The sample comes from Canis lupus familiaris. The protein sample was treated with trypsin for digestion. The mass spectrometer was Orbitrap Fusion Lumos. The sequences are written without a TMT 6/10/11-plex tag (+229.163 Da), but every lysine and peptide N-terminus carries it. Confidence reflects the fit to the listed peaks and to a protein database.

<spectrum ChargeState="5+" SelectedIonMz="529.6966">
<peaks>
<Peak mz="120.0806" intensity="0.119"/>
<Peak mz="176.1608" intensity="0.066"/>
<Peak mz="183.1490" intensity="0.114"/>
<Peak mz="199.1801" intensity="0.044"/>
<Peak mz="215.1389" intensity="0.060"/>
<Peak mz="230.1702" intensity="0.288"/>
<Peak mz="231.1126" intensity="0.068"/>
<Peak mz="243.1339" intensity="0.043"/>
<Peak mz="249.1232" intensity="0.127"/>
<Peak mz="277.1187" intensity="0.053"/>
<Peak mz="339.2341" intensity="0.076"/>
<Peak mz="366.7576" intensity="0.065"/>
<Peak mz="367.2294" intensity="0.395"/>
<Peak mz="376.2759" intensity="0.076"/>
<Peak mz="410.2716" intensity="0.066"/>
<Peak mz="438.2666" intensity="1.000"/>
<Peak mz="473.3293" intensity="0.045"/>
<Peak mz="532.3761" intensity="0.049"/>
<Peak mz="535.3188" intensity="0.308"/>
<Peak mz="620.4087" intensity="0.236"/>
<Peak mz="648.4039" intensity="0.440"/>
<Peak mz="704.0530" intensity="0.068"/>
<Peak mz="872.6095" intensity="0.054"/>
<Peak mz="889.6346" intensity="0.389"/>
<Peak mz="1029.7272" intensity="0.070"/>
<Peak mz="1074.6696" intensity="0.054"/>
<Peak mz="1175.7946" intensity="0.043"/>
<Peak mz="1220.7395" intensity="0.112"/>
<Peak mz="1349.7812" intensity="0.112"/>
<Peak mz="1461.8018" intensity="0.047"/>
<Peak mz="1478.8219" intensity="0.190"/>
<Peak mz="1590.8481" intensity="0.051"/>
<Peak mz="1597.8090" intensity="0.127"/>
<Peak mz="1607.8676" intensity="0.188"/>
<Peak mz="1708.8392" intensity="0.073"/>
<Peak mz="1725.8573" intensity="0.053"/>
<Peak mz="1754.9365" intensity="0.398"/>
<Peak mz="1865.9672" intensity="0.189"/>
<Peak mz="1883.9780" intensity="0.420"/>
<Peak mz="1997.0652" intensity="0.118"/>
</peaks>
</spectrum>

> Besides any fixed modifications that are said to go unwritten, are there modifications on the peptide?
No, none to report.

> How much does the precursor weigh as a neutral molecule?
Using (m/z − 1.00728) × 5, the mass is 2643.447 Da.

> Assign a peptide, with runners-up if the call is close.
HAPLIEFEEEESDKRK (99%)

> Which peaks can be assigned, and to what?
120.0806 [imm(F)], 215.1389 [int(IE-CO)], 230.1702 [tag ion], 243.1339 [int(IE)], 249.1232 [int(EF-CO)], 277.1187 [int(EF)], 339.2341 [a1], 367.2294 [b1], 376.2759 [y1], 410.2716 [a2], 438.2666 [b2], 532.3761 [y2], 535.3188 [b3], 620.4087 [a4], 648.4039 [b4], 704.0530 [y13+++], 872.6095 [y3-NH3], 889.6346 [y3], 1074.6696 [y5-NH3], 1220.7395 [y6], 1349.7812 [y7], 1461.8018 [y8-NH3], 1478.8219 [y8], 1590.8481 [y9-NH3], 1607.8676 [y9], 1754.9365 [y10], 1865.9672 [y11-H2O], 1883.9780 [y11], 1997.0652 [y12]

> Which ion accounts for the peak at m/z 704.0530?
What appears at m/z 704.0530 is y13+++, namely the last 13 residues (LIEFEEEESDKRK), charge 3+.

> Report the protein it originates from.
Methylcrotonoyl-CoA carboxylase subunit alpha, mitochondrial (MCCC1, A0A8C0TIF6), residues 708 to 723.

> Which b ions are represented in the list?
b1, b2, b3 and b4.